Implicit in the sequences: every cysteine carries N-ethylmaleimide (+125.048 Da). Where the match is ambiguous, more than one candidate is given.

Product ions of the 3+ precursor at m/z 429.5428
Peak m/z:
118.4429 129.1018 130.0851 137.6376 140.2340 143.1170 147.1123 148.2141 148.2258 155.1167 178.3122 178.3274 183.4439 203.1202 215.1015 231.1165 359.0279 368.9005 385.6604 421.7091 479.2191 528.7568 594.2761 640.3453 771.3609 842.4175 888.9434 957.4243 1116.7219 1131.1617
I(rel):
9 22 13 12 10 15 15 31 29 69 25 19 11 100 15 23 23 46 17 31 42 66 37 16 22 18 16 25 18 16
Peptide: VMVDASHANSQK, 0.99
PTMs: none
Chemical formula: C52H87N17O19S
Theoretical neutral mass: 1285.6085 Da
Explained intensity: 53%
Backbone bonds with an ion: 6 of 11
Neutral mass: 1285.607 Da
Order not shown by the fragments: S6-Q11
Ion assignments: a2 at 203.1202; y10++ at 528.7568; y9++ at 479.2191; y11++ at 594.2761; y8++ at 421.7091; y9 at 957.4243; b2 at 231.1165; y7 at 771.3609; y1-H2O at 129.1018; y8 at 842.4175; y1 at 147.1123; int VD at 215.1015; y1-NH3 at 130.0851

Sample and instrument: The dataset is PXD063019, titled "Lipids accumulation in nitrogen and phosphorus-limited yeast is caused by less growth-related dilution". The study covers Yarrowia lipolytica and Rhodotorula toruloides. Digested with trypsin. Fragmentation method: HCD.